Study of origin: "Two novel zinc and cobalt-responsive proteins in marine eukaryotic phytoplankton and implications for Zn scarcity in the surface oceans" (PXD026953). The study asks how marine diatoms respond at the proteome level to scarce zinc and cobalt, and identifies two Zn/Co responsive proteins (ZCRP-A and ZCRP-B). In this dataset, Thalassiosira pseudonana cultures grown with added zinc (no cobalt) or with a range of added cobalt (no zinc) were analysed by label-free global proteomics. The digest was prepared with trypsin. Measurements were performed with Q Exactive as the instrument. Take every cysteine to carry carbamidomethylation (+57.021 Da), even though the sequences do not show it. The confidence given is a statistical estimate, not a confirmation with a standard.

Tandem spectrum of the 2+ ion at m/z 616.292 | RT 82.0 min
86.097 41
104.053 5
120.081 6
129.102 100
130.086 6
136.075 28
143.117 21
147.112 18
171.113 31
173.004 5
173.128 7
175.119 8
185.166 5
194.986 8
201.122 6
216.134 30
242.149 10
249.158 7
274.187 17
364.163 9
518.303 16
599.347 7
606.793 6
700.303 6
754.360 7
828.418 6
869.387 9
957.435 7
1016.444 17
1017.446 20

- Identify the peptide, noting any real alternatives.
  SKFDNLYGCK [confident, 99%]

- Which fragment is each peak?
  86.097 = Imm-L/I, 120.081 = Imm-F, 129.102 = y1-H2O, 130.086 = y1-NH3, 136.075 = Imm-Y, 147.112 = y1, 216.134 = b2, 364.163 = y3, 754.360 = y6, 869.387 = y7, 1016.444 = y8, 1017.446 = y8 13C

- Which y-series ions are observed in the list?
  y1, y3, y6, y7 and y8.

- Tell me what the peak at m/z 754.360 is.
  The ion y6 accounts for m/z 754.360: the last 6 residues (NLYGCK), charge 1+.

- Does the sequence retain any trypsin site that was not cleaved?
  1 (after K2).

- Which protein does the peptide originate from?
  Adenosylhomocysteinase (PHATRDRAFT_18319, B7FT14, Phaeodactylum tricornutum), residues 234 to 243; number of other genes with the same peptide: 4.